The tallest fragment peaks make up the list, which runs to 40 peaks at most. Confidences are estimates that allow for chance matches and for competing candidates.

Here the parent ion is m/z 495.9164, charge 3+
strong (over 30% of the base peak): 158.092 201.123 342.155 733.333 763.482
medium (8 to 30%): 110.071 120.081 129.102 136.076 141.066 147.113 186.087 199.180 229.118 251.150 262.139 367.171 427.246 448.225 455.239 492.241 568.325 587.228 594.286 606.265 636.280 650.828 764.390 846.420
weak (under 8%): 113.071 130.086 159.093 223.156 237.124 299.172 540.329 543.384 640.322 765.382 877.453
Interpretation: NALGFHIPGMWDK
Estimated confidence: 0.99
Modifications: none
Molecular formula: C69H100N18O17S
Monoisotopic mass: 1484.7235 Da
Explained intensity: 68%
Backbone bonds with an ion: 9 of 12
Species: Cellulophaga lytica
Assigned peaks: [(733.333, "y6"), (158.092, "a2"), (342.155, "internal GFH"), (594.286, "y10 2+"), (110.071, "imm. H"), (455.239, "internal LGFH"), (186.087, "b2"), (367.171, "y6 2+"), (846.420, "y7"), (587.228, "internal PGMWD"), (650.828, "y11 2+"), (492.241, "y8 2+"), (448.225, "y3"), (147.113, "y1"), (636.280, "y5"), (129.102, "y1-H2O"), (251.150, "internal HI"), (262.139, "y2"), (120.081, "imm. F"), (130.086, "y1-NH3"), (159.093, "imm. W"), (640.322, "b6"), (223.156, "internal HI-CO"), (299.172, "b3")]

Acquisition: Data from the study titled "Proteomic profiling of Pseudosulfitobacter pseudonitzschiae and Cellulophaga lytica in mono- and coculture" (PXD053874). Species listed for the study: Cellulophaga lytica and Pseudosulfitobacter pseudonitzschiae. Cleavage enzyme: trypsin. MS2 spectra: HCD, acquired on Orbitrap Exploris 480.